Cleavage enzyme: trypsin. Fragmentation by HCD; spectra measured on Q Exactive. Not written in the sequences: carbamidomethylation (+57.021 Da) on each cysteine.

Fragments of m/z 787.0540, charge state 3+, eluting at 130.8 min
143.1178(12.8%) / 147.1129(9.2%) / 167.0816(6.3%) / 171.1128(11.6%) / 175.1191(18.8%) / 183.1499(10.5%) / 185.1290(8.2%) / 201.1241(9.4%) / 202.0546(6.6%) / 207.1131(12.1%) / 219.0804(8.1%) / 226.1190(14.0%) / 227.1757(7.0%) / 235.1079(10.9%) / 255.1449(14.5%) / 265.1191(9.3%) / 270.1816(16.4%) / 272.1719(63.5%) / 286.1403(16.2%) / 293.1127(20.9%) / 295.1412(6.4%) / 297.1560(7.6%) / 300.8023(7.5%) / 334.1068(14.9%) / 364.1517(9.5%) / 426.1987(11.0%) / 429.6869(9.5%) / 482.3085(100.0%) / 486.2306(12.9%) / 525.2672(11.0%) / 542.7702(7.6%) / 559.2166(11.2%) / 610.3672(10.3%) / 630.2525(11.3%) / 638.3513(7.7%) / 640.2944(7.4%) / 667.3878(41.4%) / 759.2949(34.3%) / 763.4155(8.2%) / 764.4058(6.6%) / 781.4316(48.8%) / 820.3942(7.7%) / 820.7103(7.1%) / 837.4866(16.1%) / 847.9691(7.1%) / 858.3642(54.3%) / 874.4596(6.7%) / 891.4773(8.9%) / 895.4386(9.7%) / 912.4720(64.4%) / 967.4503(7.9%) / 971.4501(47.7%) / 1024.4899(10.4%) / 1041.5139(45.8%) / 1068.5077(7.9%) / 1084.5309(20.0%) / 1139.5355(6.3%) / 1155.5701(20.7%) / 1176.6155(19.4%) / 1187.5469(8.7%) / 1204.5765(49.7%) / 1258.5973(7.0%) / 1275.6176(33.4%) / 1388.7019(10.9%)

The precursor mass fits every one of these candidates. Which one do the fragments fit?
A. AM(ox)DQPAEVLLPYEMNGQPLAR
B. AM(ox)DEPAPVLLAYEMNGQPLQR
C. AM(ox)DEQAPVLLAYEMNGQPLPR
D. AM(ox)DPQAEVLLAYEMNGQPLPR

D = AM(ox)DPQAEVLLAYEMNGQPLPR.

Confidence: 99%
Assignments: y1 175.1191 | y2 272.1719 | y4 482.3085 | y5 610.3672 | y6 667.3878 | y7 781.4316 | y8 912.4720 | y9 1041.5139 | y10 1204.5765 | y11 1275.6176 | y12 1388.7019 | b2 219.0804 | b3 334.1068 | b5 559.2166 | b6 630.2525 | b7 759.2949 | b8 858.3642 | b9 971.4501 | b10 1084.5309 | b11 1155.5701 | y2-NH3 255.1449 | y7-NH3 764.4058 | y8-NH3 895.4386 | y9-NH3 1024.4899 | y10-NH3 1187.5469 | y11-NH3 1258.5973 | int LA 185.1290 | int AY-CO 207.1131 | int PQ 226.1190 | int LL 227.1757 | int AY 235.1079 | int YE-CO 265.1191 | int YE 293.1127 | int PQA 297.1560 | int AYE 364.1517 | int PQAE 426.1987 | int PQAEV 525.2672 | int PQAEVL 638.3513
Probably mixed in: GIDLGDIQSSIESIK/2 at m/z 787.92, with y1 147.1129 | b2 171.1128 | b3 286.1403 | y7 763.4155 | y8 891.4773 | y11 1176.6155